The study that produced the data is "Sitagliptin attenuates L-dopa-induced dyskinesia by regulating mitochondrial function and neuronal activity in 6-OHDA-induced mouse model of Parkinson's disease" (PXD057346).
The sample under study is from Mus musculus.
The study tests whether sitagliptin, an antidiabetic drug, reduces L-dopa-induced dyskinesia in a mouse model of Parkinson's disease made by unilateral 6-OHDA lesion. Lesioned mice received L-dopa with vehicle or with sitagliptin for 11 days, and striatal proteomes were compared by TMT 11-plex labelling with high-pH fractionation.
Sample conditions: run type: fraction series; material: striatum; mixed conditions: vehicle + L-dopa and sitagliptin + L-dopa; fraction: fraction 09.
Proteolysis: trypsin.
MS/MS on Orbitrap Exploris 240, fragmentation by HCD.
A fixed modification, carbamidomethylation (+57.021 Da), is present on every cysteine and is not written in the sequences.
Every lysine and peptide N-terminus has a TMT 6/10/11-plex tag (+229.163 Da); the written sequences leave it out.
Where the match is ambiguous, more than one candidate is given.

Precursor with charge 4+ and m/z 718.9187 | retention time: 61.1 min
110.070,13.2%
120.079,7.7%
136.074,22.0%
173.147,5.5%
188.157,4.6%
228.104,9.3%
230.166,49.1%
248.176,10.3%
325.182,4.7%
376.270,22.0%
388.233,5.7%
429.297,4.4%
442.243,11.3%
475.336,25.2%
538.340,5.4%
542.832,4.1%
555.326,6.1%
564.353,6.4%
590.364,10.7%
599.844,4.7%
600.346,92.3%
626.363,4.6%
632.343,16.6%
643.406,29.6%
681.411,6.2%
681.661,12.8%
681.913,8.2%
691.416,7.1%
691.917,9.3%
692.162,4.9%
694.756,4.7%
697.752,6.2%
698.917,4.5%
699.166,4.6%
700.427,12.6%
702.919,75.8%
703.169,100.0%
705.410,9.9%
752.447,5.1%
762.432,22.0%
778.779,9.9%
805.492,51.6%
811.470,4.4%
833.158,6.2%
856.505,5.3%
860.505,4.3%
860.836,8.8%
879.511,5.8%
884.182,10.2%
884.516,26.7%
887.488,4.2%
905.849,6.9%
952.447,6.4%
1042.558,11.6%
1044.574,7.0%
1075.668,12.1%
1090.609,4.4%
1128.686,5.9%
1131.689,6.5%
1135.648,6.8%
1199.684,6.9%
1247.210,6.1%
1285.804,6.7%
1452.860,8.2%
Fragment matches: y1 376.270, y2 475.336, y3 590.364, y5 1075.668, y5(2+) 538.340, y7 1285.804, y7(2+) 643.406, y8(2+) 700.427, y10(2+) 805.492, y12(3+) 694.756, b7(2+) 632.343, y8-18(2+) 691.416, y8-17(2+) 691.917, b2-64 442.243, b3-64 555.326, b4-64 626.363, b7-64 1199.684, precursor-64(4+) 702.919, int(PLN) 325.182, int(PIKQD) 811.470, tag ion 230.166, precursor-64(4+) M+1 703.169
Best match: M[Oxidation]EIATKDPLNPIKQDVK
Est. probability: 99%
Calculated monoisotopic mass: 2871.6915 Da; Error: -15.9 ppm; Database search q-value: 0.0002; Source protein: Inorganic pyrophosphatase (Ppa1, Q9D819); Taxon: Mus musculus; Observed mass: 2871.646 Da